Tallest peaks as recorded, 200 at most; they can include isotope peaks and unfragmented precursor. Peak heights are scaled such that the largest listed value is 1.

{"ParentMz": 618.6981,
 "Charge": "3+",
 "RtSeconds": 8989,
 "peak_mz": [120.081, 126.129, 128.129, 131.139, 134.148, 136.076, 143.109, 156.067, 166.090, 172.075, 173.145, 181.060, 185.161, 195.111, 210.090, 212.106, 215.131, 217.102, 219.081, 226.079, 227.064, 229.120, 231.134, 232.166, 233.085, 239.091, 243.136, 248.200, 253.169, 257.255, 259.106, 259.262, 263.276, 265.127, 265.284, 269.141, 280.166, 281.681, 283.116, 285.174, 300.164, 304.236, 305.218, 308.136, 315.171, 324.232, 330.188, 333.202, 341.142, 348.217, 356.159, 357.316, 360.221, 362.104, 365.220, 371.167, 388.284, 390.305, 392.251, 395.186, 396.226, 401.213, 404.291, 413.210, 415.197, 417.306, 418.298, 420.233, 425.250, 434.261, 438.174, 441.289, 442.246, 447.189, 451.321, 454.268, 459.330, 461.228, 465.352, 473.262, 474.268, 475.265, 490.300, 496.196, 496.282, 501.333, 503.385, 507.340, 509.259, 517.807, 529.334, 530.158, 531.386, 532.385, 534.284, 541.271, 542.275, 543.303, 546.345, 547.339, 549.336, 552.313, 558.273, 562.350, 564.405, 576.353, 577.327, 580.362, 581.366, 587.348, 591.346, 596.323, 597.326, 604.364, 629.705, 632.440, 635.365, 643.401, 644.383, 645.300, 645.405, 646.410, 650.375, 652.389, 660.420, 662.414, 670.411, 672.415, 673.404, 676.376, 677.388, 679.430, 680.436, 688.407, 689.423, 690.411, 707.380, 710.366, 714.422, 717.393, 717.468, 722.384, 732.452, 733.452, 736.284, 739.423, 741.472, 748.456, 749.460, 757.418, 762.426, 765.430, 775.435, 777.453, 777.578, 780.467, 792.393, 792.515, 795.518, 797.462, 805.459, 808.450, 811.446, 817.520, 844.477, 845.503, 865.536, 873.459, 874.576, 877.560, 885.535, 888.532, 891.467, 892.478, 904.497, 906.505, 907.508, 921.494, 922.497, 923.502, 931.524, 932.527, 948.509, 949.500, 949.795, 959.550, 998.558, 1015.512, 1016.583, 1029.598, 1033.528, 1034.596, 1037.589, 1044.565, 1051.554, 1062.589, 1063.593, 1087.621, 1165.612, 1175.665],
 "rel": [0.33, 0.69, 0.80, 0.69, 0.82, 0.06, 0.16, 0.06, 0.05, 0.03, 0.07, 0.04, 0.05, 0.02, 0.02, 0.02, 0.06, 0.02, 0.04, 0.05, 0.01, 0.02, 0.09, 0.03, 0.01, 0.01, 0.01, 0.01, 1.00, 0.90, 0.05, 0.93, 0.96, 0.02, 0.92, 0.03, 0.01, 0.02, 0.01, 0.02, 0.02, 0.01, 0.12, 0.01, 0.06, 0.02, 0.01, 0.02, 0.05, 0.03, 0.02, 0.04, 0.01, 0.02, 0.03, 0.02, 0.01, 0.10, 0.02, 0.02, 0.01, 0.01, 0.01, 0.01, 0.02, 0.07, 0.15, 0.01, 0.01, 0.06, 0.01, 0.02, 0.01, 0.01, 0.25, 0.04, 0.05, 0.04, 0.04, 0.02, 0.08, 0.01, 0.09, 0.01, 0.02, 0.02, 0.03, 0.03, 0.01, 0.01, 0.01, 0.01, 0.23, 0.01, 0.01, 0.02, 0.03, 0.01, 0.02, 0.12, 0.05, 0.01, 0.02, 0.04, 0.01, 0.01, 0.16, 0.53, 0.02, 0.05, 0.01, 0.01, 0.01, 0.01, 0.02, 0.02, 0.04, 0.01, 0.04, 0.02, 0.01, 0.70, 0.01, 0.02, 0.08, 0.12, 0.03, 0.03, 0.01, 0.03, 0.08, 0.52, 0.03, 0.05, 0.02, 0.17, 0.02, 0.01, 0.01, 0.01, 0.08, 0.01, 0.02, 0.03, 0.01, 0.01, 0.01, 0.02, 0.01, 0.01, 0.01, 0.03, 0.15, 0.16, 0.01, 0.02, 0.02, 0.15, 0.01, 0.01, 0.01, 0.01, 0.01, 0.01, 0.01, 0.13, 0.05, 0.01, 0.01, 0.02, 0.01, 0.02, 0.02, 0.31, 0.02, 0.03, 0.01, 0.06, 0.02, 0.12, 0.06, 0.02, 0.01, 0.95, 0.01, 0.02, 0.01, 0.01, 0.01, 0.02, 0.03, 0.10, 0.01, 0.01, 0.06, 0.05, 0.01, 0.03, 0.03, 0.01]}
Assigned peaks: y1 +K(tmtpro) at 451.321, y2 +E at 580.362, y3 +V at 679.430, y4 +I at 792.515, b1 +(tmtpro)-L at 418.298, b2 +L at 531.386, b3 +D at 646.410, b4 +M at 777.453, b5 +D at 892.478, b6 +G at 949.500, b7 +I at 1062.589, b8 +I at 1175.665, y2-H2O at 562.350, y2-H2O^2+ at 281.681, y3-NH3 at 662.414, b7-H2O at 1044.565, a1 at 390.305, a2 at 503.385, a4 at 749.460, a7 at 1034.596, internal-DMD at 362.104, tag reporter at 126.129, tag reporter at 128.129, tag reporter at 131.139, tag reporter at 134.148, b2 iso1 at 532.385, y2 iso1 at 581.366, y3 iso1 at 680.436, b7 iso1 at 1063.593
Possible identities:
  (tmtpro)-LLDMDGIIVEK(tmtpro) (confidence 99%)
Mass error: -5.6 ppm; Explained intensity: 43%; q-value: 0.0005; Species: Cricetulus griseus; Precursor neutral mass: 1853.072 Da

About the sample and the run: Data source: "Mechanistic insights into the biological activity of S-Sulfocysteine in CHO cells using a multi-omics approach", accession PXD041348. Sample origin: Cricetulus griseus. Recorded for this sample: run type: fraction series; strain: CHO-K1 GS; material: cells; extract: tryptic peptides, high pH reversed-phase fraction; fraction: fraction 3. Proteins were subjected to digestion with trypsin. What were the spectra measured on? timsTOF Pro.